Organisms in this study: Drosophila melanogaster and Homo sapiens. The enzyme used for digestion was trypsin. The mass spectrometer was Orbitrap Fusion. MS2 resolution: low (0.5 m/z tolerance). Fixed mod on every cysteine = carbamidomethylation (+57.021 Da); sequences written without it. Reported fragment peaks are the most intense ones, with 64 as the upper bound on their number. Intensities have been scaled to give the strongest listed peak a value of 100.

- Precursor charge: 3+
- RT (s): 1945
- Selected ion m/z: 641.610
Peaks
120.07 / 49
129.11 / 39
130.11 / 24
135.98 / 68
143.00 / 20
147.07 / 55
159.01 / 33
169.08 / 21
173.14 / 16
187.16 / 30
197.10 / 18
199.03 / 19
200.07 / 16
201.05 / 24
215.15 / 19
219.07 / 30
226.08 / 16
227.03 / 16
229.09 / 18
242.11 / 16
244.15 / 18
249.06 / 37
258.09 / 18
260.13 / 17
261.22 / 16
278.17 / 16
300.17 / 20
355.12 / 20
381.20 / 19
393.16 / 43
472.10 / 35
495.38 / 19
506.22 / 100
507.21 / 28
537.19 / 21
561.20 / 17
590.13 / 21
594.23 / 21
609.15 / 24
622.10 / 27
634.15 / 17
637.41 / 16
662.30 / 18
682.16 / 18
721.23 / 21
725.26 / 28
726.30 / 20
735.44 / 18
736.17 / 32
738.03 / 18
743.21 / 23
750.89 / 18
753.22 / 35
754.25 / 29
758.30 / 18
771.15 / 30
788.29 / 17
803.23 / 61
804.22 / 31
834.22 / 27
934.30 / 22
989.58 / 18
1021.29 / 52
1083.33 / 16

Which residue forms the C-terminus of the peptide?
Lysine, K.

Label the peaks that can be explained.
m/z 120.07: imm. F
m/z 135.98: imm. Y
m/z 147.07: y1
m/z 187.16: b3^2
m/z 258.09: b2
m/z 278.17: y2
m/z 472.10: b4
m/z 495.38: b9^2
m/z 622.10: b6-18 or y5-18
m/z 743.21: a7
m/z 753.22: b7-18
m/z 771.15: b7
m/z 803.23: y6
m/z 804.22: y6 iso1
m/z 934.30: y7
m/z 1021.29: y8

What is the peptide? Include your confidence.
1. QEDVPAMMSMYSQFMK (confidence 0.99)

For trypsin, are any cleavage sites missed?
There are none.

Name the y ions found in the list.
y1, y2, y6, y7 and y8.

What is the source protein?
Signal recognition particle 14 kDa protein (Srp14-RB, C7LAA2, Drosophila melanogaster), residues 84 to 99; number of other genes with the same peptide: 1.

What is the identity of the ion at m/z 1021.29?
m/z 1021.29 is labelled y8, which refers to the last 8 residues (SMYSQFMK), charge 1+.